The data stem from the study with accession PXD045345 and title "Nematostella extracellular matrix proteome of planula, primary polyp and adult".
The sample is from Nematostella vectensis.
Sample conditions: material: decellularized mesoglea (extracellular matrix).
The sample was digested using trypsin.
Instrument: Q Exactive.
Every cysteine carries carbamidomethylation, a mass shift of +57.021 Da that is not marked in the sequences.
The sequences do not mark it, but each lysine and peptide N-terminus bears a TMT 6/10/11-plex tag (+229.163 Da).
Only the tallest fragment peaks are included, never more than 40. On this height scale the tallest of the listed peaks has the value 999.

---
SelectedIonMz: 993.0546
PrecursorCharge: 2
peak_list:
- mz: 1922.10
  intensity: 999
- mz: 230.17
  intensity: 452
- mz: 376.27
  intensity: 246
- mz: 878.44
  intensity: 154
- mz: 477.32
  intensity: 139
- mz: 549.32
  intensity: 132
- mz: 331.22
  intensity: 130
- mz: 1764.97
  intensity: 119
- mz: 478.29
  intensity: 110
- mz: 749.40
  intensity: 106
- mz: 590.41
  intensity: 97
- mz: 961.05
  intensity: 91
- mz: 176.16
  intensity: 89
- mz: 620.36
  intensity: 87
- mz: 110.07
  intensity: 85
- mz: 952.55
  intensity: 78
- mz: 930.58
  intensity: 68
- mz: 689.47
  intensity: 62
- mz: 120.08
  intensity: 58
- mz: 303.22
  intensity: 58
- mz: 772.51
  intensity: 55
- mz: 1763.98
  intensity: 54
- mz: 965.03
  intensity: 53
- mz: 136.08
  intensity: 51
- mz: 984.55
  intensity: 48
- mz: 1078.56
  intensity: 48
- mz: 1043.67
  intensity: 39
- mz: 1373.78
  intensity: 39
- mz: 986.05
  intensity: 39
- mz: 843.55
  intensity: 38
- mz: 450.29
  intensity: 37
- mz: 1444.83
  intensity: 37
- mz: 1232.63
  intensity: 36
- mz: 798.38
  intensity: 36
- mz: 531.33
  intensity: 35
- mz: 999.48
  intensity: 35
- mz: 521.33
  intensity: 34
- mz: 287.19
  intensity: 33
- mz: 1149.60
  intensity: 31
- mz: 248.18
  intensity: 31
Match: TFAAEEISAM[Oxidation]VLTK (99%)
Theoretical neutral mass: 1984.0957 Da; Error: -0.5 ppm; From protein: Endoplasmic reticulum chaperone BIP (NEMVEDRAFT_v1g216823, A7SSL5); Measured neutral mass: 1984.095 Da
Peak assignments: 120.08 [immonium F], 230.17 [tag ion], 303.22 [a1+], 331.22 [b1+], 376.27 [y1+], 450.29 [a2+], 477.32 [y2+], 478.29 [b2+], 521.33 [a3+], 549.32 [b3+], 590.41 [y3+], 620.36 [b4+], 689.47 [y4+], 749.40 [b5+], 772.51 [y5-CH4SO+], 843.55 [y6-CH4SO+], 878.44 [b6+], 930.58 [y7-CH4SO+], 961.05 [prec-CH4SO++], 984.55 [prec-NH3++], 1043.67 [y8-CH4SO+], 1078.56 [b8+], 1149.60 [b9+], 1232.63 [b10-CH4SO+]